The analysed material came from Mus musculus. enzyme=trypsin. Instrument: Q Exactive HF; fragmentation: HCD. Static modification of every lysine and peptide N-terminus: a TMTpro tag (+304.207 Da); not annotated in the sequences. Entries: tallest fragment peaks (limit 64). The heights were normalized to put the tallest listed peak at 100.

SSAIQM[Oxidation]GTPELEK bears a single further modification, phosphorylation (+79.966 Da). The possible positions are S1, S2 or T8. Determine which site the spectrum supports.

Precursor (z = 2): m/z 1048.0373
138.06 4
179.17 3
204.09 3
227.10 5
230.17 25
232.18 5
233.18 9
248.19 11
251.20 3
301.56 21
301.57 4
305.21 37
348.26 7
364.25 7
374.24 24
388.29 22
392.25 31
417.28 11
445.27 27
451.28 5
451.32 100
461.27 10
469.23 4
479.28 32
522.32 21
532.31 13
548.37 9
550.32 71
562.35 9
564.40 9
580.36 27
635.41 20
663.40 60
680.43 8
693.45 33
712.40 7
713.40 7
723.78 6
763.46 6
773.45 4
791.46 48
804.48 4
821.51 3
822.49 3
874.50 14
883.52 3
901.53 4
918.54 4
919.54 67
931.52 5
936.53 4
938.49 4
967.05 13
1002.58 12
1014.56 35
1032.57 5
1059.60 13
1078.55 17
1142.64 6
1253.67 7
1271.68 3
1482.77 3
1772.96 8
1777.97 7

T8 is the modified position, so the peptide reads SSAIQM[Oxidation]GT[Phospho]PELEK. When tested against b_3 at 550.32, b_4 at 663.40 and b_5 at 791.46, the placement at T8 holds and the placement at S2 does not. ion(s): b_3 at 550.32, b_4 at 663.40 and b_5 at 791.46 | fits: T8 | does not fit: S1.

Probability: 0.99
Fragment ions:
int. PE: 227.10
intact tag: 305.21
a_1: 364.25
b_1: 392.25
a_2: 451.28
y_1: 451.32
b_2-H2O: 461.27
int. PELE: 469.23
b_2: 479.28
a_3: 522.32
b_3-H2O: 532.31
b_3: 550.32
y_2-H2O: 562.35
y_2: 580.36
a_4: 635.41
b_4: 663.40
y_3: 693.45
a_5: 763.46
b_5-H2O: 773.45
b_5: 791.46
y_4-H2O: 804.48
y_4: 822.49
b_6-CH4SO: 874.50
y_5-H2O: 901.53
y_5: 919.54
b_7-CH4SO: 931.52
b_6: 938.49
y_6-H3PO4: 1002.58
y_7-H3PO4: 1059.60
b_8-H3PO4: 1078.55